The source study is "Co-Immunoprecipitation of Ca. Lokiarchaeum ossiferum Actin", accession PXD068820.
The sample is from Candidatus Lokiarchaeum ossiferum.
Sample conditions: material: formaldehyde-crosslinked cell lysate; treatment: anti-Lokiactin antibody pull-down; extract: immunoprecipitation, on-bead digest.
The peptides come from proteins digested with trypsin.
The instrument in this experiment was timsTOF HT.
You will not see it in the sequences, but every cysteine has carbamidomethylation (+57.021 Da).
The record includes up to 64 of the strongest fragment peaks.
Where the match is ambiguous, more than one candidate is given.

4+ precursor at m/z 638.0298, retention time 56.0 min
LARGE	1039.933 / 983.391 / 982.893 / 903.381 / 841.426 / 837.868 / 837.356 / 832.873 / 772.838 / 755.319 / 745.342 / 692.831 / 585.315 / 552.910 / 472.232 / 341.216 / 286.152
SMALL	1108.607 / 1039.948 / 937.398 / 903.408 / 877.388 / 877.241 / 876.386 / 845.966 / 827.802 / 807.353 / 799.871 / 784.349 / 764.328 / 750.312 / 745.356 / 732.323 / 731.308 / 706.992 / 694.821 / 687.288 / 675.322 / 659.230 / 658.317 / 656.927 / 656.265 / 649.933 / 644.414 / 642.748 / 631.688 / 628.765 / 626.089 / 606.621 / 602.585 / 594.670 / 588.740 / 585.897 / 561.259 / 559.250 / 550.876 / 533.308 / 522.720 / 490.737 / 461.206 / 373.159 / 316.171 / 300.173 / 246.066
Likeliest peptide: VWWLCMECGYWHYAEHPPK
Assignment confidence: 99%
Competing matches: none close
Mods: only the fixed ones | Chemical formula: C120H157N29O28S3 | Intensity explained: 40% | Bond coverage: 9 of 18 | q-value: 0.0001 | Protein's organism: Candidatus Lokiarchaeum
Fragment annotation: y3+ 341.216, y7+ 841.426, y11++ 692.831, y12++ 772.838, y13++ 837.356, y15++ 982.893, y17+++ 755.319, b2+ 286.152, b3+ 472.232, b4+ 585.315, b5+ 745.356, b6+ 876.386, y12-NH3++ 764.328, b6+ isotope 877.388, y15++ isotope 983.391